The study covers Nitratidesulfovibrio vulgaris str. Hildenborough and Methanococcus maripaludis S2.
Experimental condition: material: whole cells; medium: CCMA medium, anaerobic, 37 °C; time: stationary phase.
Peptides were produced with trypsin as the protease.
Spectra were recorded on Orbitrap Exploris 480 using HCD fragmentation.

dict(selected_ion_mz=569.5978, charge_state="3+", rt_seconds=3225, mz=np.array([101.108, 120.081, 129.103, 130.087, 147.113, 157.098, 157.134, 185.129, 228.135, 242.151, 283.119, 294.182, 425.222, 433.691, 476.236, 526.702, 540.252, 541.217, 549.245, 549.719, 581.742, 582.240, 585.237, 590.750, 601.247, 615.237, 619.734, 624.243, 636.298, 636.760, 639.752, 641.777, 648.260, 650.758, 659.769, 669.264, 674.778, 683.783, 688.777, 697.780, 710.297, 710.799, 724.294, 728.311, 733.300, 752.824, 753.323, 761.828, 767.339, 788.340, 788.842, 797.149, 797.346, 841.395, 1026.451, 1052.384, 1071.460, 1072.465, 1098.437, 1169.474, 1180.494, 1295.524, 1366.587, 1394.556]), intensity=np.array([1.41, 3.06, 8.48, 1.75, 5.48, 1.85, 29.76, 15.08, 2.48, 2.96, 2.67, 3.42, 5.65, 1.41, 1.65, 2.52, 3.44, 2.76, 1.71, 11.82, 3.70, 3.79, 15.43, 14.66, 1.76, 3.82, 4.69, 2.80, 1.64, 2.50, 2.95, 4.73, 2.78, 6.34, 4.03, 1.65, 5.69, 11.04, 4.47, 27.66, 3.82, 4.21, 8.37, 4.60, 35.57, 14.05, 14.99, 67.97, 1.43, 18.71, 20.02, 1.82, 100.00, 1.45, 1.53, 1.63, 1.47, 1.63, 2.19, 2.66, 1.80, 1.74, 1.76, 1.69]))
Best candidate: unidentified
Precursor neutral mass: 1705.772 Da